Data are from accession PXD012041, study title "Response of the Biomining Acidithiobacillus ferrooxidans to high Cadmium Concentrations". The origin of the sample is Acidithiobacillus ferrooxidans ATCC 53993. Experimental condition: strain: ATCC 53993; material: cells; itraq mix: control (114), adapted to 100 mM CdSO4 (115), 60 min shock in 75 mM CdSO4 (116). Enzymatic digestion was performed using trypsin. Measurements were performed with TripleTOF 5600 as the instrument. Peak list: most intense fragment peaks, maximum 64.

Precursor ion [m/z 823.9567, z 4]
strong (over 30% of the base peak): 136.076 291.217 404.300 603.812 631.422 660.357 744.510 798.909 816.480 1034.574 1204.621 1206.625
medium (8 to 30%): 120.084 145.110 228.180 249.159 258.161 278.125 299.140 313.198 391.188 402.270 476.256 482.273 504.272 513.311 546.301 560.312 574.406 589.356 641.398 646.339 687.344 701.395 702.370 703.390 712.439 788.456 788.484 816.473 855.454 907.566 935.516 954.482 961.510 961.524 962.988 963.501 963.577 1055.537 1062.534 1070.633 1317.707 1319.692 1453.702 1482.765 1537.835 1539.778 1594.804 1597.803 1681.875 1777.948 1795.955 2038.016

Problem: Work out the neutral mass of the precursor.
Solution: Multiplying (m/z − 1.00728) by 4 gives a neutral mass of 3291.798 Da.

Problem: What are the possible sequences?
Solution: [iTRAQ4plex]-DGK[iTRAQ4plex]NIFAGDLYGGLSEIALYYIGGIIK[iTRAQ4plex] (prob. 99%)

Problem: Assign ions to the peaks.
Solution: [(136.076, "immonium Y"), (291.217, "y1"), (299.140, "b2-H2O"), (404.300, "y2"), (482.273, "b6 2+"), (546.301, "b8 2+"), (574.406, "y4"), (589.356, "b3"), (603.812, "b9 2+"), (631.422, "y5"), (660.357, "b10 2+"), (703.390, "b4"), (744.510, "y6"), (788.484, "a5"), (798.909, "b13 2+"), (816.480, "b5"), (855.454, "b14 2+"), (907.566, "y7"), (954.482, "b16-H2O 2+"), (963.501, "b16 2+"), (1034.574, "b7"), (1055.537, "b18 2+"), (1070.633, "y8"), (1206.625, "b9"), (1319.692, "b10"), (1482.765, "b11"), (1539.778, "b12")]

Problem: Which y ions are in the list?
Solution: y1, y2, y4, y5, y6, y7 and y8.

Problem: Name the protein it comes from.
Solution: Glutamine synthetase (glnA, P07804), residues 277 to 303.